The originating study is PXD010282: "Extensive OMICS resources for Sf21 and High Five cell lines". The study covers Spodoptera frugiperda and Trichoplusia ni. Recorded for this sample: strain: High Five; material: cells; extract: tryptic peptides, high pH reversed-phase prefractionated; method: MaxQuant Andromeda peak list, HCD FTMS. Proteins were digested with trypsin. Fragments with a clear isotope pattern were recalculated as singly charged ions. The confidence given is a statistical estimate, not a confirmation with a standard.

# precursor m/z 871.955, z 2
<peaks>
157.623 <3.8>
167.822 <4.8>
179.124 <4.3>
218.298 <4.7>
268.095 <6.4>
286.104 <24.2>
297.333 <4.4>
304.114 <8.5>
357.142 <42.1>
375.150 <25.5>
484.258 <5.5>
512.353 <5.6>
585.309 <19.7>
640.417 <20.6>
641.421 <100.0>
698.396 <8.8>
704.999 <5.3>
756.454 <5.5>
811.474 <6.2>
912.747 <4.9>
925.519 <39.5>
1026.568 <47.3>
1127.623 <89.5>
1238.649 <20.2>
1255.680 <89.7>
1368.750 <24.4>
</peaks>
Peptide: DSTALQTTNLLTATHR
Certainty: near certain
Elemental formula: C72H123N23O27; Calculated mass: 1741.8959 Da; Bonds covered: 10 of 15; Precursor neutral mass: 1741.895 Da
Assignments:
<peaks>
157.623 <3.8> unassigned
167.822 <4.8> unassigned
179.124 <4.3> unassigned
218.298 <4.7> unassigned
268.095 <6.4> unassigned
286.104 <24.2> b3-H2O
297.333 <4.4> unassigned
304.114 <8.5> b3
357.142 <42.1> b4-H2O
375.150 <25.5> b4
484.258 <5.5> y4
512.353 <5.6> unassigned
585.309 <19.7> y5
640.417 <20.6> unassigned
641.421 <100.0> unassigned
698.396 <8.8> y6
704.999 <5.3> unassigned
756.454 <5.5> unassigned
811.474 <6.2> y7
912.747 <4.9> unassigned
925.519 <39.5> y8
1026.568 <47.3> y9
1127.623 <89.5> y10
1238.649 <20.2> y11-NH3
1255.680 <89.7> y11
1368.750 <24.4> y12
</peaks>